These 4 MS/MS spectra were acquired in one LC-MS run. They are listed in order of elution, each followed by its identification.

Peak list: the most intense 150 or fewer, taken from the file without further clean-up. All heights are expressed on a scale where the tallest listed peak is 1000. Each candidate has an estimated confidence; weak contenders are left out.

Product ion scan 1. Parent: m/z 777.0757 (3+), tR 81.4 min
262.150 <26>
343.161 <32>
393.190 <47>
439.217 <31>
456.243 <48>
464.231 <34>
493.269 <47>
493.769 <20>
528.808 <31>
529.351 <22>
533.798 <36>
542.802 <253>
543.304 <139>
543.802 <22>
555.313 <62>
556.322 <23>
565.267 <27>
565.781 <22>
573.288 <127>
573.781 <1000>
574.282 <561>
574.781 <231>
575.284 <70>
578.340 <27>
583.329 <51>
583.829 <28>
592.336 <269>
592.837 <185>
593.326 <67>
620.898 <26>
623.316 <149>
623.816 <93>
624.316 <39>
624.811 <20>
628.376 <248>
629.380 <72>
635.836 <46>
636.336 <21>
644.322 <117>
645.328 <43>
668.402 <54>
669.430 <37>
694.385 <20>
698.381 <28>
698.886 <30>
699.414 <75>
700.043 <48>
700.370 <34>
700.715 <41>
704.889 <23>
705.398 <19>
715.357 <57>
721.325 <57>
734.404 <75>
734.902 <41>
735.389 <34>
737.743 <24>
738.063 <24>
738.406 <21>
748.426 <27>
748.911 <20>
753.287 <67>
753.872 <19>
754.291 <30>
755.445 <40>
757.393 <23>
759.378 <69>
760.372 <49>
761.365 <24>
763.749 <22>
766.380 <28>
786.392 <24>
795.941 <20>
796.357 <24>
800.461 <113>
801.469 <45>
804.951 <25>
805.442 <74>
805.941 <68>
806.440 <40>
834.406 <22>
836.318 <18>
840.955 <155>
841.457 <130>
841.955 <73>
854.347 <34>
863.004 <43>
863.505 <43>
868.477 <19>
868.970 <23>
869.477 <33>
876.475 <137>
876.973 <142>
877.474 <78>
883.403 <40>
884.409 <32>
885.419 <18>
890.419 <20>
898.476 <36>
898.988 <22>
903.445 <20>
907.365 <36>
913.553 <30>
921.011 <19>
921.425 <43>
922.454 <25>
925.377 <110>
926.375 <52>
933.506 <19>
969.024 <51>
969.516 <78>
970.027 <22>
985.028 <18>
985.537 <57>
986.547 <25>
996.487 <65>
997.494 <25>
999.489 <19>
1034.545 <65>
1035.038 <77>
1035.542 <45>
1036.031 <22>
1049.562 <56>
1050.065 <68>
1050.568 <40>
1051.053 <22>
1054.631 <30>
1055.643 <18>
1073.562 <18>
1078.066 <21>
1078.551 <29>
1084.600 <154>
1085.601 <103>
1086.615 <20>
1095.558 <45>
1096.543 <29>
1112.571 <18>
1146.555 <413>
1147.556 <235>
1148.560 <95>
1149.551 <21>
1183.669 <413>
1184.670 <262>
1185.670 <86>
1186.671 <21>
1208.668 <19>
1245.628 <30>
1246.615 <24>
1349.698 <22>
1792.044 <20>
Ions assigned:
262.150	y2
393.190	y3
464.231	y4
721.325	y6
834.406	y7
1146.555	y10
573.781	y10²⁺
1245.628	y11
623.316	y11²⁺
985.537	b9
493.269	b9²⁺
1084.600	b10
542.802	b10²⁺
1183.669	b11
592.336	b11²⁺
704.889	b13²⁺
804.951	b15²⁺
868.970	b16²⁺
933.506	b17²⁺
969.024	b18²⁺
1034.545	b19²⁺
1078.066	b20²⁺
903.445	y8-H2O
565.267	y10-NH3²⁺
533.798	b10-H2O²⁺
583.329	b11-H2O²⁺
795.941	b15-H2O²⁺
493.769	b9²⁺ isotope
543.304	b10²⁺ isotope
543.802	b10²⁺ 2nd isotope
574.282	y10²⁺ isotope
574.781	y10²⁺ 2nd isotope
575.284	y10²⁺ 3rd isotope
583.829	b11-H2O²⁺ isotope
592.837	b11²⁺ isotope
623.816	y11²⁺ isotope
624.316	y11²⁺ 2nd isotope
869.477	b16²⁺ isotope
986.547	b9 isotope
1035.038	b19²⁺ isotope
1035.542	b19²⁺ 2nd isotope
1085.601	b10 isotope
1147.556	y10 isotope
1148.560	y10 2nd isotope
1184.670	b11 isotope
1185.670	b11 2nd isotope
1186.671	b11 3rd isotope
Potential peptides:
#1 VSSVEIRDVVVPQSLQEAMSR [0.99]
Elemental formula: C98H169N29O34S
Precursor mass error: -2.3 ppm
Explained intensity: 55%
Cleavages seen: 11 of 20
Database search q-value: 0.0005
Precursor neutral mass: 2328.205 Da

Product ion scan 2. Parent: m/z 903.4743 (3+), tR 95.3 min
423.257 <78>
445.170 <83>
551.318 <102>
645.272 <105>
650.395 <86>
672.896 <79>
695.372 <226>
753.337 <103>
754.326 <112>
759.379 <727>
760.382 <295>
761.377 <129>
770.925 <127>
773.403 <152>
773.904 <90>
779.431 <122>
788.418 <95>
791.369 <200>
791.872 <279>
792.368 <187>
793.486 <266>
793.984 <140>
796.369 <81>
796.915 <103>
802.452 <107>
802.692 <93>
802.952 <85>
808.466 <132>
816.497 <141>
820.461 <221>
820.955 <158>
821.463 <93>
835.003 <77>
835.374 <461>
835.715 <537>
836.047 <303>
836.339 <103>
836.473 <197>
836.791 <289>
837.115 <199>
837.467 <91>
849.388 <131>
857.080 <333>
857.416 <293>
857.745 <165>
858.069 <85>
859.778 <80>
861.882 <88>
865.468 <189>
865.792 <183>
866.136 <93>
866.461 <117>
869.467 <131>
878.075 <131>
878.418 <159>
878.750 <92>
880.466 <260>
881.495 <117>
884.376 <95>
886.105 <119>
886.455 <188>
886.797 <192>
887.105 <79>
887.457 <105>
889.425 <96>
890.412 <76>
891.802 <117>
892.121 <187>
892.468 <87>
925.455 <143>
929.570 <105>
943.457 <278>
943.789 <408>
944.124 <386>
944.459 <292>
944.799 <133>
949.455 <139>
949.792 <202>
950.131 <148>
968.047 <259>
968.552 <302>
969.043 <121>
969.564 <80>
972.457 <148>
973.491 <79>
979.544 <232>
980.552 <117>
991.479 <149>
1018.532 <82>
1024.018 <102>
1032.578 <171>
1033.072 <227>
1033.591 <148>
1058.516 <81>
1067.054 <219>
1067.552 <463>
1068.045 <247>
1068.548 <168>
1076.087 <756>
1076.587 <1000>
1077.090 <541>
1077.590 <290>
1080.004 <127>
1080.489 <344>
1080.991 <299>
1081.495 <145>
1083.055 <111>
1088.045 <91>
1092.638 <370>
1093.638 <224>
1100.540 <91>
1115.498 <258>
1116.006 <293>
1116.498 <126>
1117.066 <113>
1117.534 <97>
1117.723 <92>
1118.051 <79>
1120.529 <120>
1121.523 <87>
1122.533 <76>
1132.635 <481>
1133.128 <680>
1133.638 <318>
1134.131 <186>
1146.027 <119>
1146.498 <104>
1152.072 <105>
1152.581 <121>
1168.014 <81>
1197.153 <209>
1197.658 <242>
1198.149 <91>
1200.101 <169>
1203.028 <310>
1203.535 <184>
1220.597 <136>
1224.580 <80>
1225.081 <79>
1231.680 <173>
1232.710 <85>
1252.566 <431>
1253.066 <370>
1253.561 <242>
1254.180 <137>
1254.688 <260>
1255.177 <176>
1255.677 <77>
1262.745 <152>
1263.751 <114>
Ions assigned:
816.497	y7
929.570	y8
1231.680	y11
672.896	y12²⁺
793.486	y14²⁺
968.047	y17²⁺
1032.578	y18²⁺
1076.087	y19²⁺
1132.635	y20²⁺
1197.153	y21²⁺
1254.180	y22²⁺
445.170	b4
645.272	b6
796.369	b14²⁺
890.412	b16²⁺
1117.534	b20²⁺
1067.552	y19-NH3²⁺
793.984	y14²⁺ isotope
968.552	y17²⁺ isotope
1033.072	y18²⁺ isotope
1068.045	y19-NH3²⁺ isotope
1068.548	y19-NH3²⁺ 2nd isotope
1076.587	y19²⁺ isotope
1077.090	y19²⁺ 2nd isotope
1077.590	y19²⁺ 3rd isotope
1133.128	y20²⁺ isotope
1133.638	y20²⁺ 2nd isotope
1134.131	y20²⁺ 3rd isotope
1197.658	y21²⁺ isotope
1254.688	y22²⁺ isotope
Potential peptides:
#1 NSNELSEFSDKLLNSTINNLTVKK [0.99]
Elemental formula: C116H194N32O42
Precursor mass error: -0.7 ppm
Explained intensity: 29%
Cleavages seen: 13 of 23
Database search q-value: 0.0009
Precursor neutral mass: 2707.401 Da

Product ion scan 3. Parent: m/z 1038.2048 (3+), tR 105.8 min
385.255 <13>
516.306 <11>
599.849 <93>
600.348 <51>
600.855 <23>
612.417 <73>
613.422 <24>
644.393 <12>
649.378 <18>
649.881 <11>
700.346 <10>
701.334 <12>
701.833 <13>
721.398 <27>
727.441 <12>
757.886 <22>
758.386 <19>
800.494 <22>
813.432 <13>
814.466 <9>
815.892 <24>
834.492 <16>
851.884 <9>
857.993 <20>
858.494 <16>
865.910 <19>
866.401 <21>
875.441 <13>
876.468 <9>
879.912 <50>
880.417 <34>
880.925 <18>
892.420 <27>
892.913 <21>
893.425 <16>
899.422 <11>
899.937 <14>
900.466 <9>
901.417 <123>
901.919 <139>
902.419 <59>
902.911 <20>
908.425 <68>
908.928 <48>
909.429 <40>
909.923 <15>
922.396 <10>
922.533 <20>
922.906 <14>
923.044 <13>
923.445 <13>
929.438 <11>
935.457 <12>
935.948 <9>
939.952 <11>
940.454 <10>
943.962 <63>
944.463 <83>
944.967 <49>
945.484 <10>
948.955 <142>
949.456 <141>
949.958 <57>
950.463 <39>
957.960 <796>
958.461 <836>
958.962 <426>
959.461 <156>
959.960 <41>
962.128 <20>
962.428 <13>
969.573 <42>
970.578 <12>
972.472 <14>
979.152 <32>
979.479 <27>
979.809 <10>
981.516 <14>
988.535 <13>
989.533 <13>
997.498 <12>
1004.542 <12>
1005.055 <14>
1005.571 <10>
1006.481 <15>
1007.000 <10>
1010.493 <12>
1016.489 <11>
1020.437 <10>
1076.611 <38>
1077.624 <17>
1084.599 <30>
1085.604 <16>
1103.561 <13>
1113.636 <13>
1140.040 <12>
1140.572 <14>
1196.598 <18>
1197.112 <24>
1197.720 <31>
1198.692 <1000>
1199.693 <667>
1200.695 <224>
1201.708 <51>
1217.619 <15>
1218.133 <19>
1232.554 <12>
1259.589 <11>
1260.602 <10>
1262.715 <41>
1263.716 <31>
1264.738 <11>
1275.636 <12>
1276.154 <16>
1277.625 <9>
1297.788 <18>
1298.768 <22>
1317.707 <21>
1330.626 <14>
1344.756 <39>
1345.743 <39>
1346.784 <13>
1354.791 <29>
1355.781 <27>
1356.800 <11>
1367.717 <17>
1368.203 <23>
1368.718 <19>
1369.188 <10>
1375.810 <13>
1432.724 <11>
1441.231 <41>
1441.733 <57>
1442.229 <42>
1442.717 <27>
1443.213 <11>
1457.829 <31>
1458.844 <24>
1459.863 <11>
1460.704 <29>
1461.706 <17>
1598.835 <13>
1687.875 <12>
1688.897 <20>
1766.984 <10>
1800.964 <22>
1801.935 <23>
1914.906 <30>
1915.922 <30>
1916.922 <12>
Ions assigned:
721.398	y7
834.492	y8
1198.692	y12
599.849	y12²⁺
1297.788	y13
649.378	y13²⁺
1354.791	y14
1598.835	y16
1259.589	b12
1330.626	b13
701.334	b14²⁺
757.886	b15²⁺
879.912	b17²⁺
908.425	b18²⁺
1914.906	b19
957.960	b19²⁺
1006.481	b20²⁺
1140.040	b23²⁺
1196.598	b24²⁺
1275.636	b26²⁺
1367.717	b28²⁺
1441.231	b29²⁺
1084.599	y11-NH3
899.422	b18-H2O²⁺
948.955	b19-H2O²⁺
997.498	b20-H2O²⁺
1432.724	b29-NH3²⁺
600.348	y12²⁺ isotope
600.855	y12²⁺ 2nd isotope
649.881	y13²⁺ isotope
701.833	b14²⁺ isotope
758.386	b15²⁺ isotope
880.417	b17²⁺ isotope
880.925	b17²⁺ 2nd isotope
908.928	b18²⁺ isotope
909.429	b18²⁺ 2nd isotope
909.923	b18²⁺ 3rd isotope
949.456	b19-H2O²⁺ isotope
949.958	b19-H2O²⁺ 2nd isotope
950.463	b19-H2O²⁺ 3rd isotope
958.461	b19²⁺ isotope
958.962	b19²⁺ 2nd isotope
959.461	b19²⁺ 3rd isotope
1085.604	y11-NH3 isotope
1199.693	y12 isotope
1200.695	y12 2nd isotope
1201.708	y12 3rd isotope
1260.602	b12 isotope
1441.733	b29²⁺ isotope
1442.229	b29²⁺ 2nd isotope
1915.922	b19 isotope
1916.922	b19 2nd isotope
Potential peptides:
#1 VSDSGEGRWTALAAIDEGVPAPVISAALFGR [0.90]
Elemental formula: C138H218N38O44
Precursor mass error: -2.0 ppm
Explained intensity: 72%
Cleavages seen: 13 of 30
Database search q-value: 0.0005
Precursor neutral mass: 3111.593 Da

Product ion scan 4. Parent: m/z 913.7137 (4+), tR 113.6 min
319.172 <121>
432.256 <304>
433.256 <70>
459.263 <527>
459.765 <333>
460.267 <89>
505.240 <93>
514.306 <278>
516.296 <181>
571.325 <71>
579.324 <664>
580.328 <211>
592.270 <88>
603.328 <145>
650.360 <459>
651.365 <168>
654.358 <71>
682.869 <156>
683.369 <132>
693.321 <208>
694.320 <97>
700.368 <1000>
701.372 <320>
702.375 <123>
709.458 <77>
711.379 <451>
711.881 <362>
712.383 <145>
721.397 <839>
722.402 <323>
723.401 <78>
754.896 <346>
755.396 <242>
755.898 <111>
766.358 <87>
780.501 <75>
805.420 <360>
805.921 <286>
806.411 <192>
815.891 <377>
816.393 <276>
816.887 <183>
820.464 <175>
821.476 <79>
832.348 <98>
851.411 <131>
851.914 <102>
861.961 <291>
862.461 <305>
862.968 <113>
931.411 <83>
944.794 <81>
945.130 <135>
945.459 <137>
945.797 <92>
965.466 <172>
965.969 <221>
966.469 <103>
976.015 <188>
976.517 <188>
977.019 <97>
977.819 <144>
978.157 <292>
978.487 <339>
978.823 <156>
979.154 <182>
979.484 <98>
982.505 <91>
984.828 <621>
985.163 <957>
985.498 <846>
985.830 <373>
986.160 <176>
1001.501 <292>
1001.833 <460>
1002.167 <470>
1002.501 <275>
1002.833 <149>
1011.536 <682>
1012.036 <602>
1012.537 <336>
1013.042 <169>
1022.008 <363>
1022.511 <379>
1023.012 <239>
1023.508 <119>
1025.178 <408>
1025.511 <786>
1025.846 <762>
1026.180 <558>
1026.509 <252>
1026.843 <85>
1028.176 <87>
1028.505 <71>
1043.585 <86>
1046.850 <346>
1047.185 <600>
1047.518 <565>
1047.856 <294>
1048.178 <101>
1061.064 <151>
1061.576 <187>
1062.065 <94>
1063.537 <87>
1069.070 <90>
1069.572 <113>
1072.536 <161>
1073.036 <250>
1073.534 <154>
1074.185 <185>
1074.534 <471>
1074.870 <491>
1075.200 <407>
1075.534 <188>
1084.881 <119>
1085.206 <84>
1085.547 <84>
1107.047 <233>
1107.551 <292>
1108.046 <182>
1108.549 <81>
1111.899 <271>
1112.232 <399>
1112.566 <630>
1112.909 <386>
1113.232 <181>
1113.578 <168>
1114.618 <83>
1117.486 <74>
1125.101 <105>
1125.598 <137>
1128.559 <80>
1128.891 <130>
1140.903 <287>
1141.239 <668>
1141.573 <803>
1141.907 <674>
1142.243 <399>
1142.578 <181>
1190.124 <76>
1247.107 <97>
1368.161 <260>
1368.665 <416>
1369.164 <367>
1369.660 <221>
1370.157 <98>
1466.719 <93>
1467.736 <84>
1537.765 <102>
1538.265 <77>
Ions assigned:
319.172	y3
432.256	y4
579.324	y5
650.360	y6
721.397	y7
820.464	y8
459.263	y9²⁺
654.358	y12²⁺
682.869	y13²⁺
711.379	y14²⁺
754.896	y15²⁺
805.420	y16²⁺
861.961	y17²⁺
976.015	y19²⁺
1011.536	y20²⁺
1061.064	y21²⁺
1125.101	y22²⁺
984.828	y29³⁺
1046.850	y31³⁺
514.306	b5
571.325	b6
700.368	b7
982.505	b11
1368.161	b27²⁺
433.256	y4 isotope
459.765	y9²⁺ isotope
460.267	y9²⁺ 2nd isotope
580.328	y5 isotope
651.365	y6 isotope
683.369	y13²⁺ isotope
701.372	b7 isotope
702.375	b7 2nd isotope
711.881	y14²⁺ isotope
712.383	y14²⁺ 2nd isotope
722.402	y7 isotope
723.401	y7 2nd isotope
755.396	y15²⁺ isotope
755.898	y15²⁺ 2nd isotope
805.921	y16²⁺ isotope
862.461	y17²⁺ isotope
862.968	y17²⁺ 2nd isotope
976.517	y19²⁺ isotope
977.019	y19²⁺ 2nd isotope
985.163	y29³⁺ isotope
985.498	y29³⁺ 2nd isotope
985.830	y29³⁺ 3rd isotope
1012.036	y20²⁺ isotope
1012.537	y20²⁺ 2nd isotope
1013.042	y20²⁺ 3rd isotope
1047.185	y31³⁺ isotope
1047.518	y31³⁺ 2nd isotope
1047.856	y31³⁺ 3rd isotope
1125.598	y22²⁺ isotope
1368.665	b27²⁺ isotope
1369.164	b27²⁺ 2nd isotope
1369.660	b27²⁺ 3rd isotope
Potential peptides:
#1 AVVMLGEPGGAYEEQVADLITSGGFDKPVAAFISGR [0.99]
Elemental formula: C163H255N41O52S
Precursor mass error: -0.9 ppm
Explained intensity: 47%
Cleavages seen: 21 of 35
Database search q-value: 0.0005
Precursor neutral mass: 3650.826 Da

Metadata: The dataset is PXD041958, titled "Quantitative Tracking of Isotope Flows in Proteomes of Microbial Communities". Protease used: trypsin. Recorded with CID fragmentation (instrument: LTQ Orbitrap Velos).